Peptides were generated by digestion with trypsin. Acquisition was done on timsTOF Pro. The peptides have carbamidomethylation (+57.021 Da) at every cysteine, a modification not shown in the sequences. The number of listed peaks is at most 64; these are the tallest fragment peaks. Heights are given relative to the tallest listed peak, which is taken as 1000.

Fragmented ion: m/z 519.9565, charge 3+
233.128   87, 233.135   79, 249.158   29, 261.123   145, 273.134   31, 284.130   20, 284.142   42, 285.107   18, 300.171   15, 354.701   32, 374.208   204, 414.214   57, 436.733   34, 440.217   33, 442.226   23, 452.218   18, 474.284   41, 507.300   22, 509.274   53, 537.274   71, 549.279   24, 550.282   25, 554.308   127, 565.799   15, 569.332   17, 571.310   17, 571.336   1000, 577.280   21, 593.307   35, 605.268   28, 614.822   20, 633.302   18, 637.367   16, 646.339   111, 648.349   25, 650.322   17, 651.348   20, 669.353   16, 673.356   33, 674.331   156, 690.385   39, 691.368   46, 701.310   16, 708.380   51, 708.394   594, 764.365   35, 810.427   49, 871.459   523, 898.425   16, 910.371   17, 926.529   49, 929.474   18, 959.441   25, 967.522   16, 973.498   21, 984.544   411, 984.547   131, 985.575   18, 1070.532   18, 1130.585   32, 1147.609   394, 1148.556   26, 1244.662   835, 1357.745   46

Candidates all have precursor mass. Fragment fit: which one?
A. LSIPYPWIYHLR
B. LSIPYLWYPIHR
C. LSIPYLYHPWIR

Candidate C. Matching b and y ions: 4 for A, 5 for B and 9 for C.

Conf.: very high, 99%
Assignments: 233.128 -> internal PY-CO; 261.123 -> internal PY; 284.142 -> internal PW; 300.171 -> internal WI; 354.701 -> y5^2; 374.208 -> internal IPY; 414.214 -> internal LYH; 440.217 -> internal YLY; 474.284 -> y3; 537.274 -> internal PYLY; 554.308 -> y4-NH3; 565.799 -> y8-NH3^2; 571.336 -> y4; 577.280 -> internal YLYH; 674.331 -> internal PYLYH; 691.368 -> y5-NH3; 708.394 -> y5; 871.459 -> y6; 967.522 -> y7-NH3; 984.544 -> y7; 1130.585 -> y8-NH3; 1147.609 -> y8; 1244.662 -> y9; 1357.745 -> y10